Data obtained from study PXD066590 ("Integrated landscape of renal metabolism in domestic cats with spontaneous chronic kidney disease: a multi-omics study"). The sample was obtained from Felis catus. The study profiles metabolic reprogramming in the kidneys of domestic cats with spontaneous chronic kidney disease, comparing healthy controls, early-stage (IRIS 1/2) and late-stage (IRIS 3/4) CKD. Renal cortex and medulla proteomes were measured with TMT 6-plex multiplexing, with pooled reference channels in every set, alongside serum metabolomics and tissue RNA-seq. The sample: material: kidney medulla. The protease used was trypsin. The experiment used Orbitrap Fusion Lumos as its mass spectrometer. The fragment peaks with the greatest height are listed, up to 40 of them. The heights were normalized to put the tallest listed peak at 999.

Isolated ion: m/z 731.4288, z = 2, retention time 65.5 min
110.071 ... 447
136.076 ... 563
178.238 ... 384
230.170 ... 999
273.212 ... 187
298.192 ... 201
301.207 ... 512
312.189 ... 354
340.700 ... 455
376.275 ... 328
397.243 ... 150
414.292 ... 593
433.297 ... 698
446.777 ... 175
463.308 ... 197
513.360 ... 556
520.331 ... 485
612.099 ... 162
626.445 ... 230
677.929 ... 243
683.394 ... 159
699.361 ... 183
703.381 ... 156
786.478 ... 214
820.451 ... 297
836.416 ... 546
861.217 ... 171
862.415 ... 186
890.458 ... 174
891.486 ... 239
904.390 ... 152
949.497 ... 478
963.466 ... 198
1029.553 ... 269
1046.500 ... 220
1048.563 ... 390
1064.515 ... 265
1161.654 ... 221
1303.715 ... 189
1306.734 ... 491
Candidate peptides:
* [TMT6plex]-AIVIC[Carbamidomethyl]GADGK[TMT6plex]: 0.99
Chemical formula: C58[13C]8H114N14[15N]2O18S
Theoretical neutral mass: 1460.8427 Da
Error: +0.3 ppm
Share of listed intensity explained: 47%
Bond coverage: 7 of 9
Protein match: Peroxisomal bifunctional enzyme (EHHADH, A0ABI8A615)
Order not fixed by the main ion series: G6-D8
Explained peaks:
110.071 ... 447 (unassigned)
136.076 ... 563 (unassigned)
178.238 ... 384 (unassigned)
230.170 ... 999 (cleaved tag)
273.212 ... 187 (a1)
298.192 ... 201 (unassigned)
301.207 ... 512 (b1)
312.189 ... 354 (unassigned)
340.700 ... 455 (unassigned)
376.275 ... 328 (y1)
397.243 ... 150 (unassigned)
414.292 ... 593 (b2)
433.297 ... 698 (y2)
446.777 ... 175 (unassigned)
463.308 ... 197 (unassigned)
513.360 ... 556 (b3)
520.331 ... 485 (unassigned)
612.099 ... 162 (unassigned)
626.445 ... 230 (b4)
677.929 ... 243 (unassigned)
683.394 ... 159 (unassigned)
699.361 ... 183 (unassigned)
703.381 ... 156 (unassigned)
786.478 ... 214 (b5)
820.451 ... 297 (unassigned)
836.416 ... 546 (y6)
861.217 ... 171 (unassigned)
862.415 ... 186 (unassigned)
890.458 ... 174 (unassigned)
891.486 ... 239 (unassigned)
904.390 ... 152 (unassigned)
949.497 ... 478 (y7)
963.466 ... 198 (unassigned)
1029.553 ... 269 (b8)
1046.500 ... 220 (unassigned)
1048.563 ... 390 (y8)
1064.515 ... 265 (unassigned)
1161.654 ... 221 (y9)
1303.715 ... 189 (unassigned)
1306.734 ... 491 (unassigned)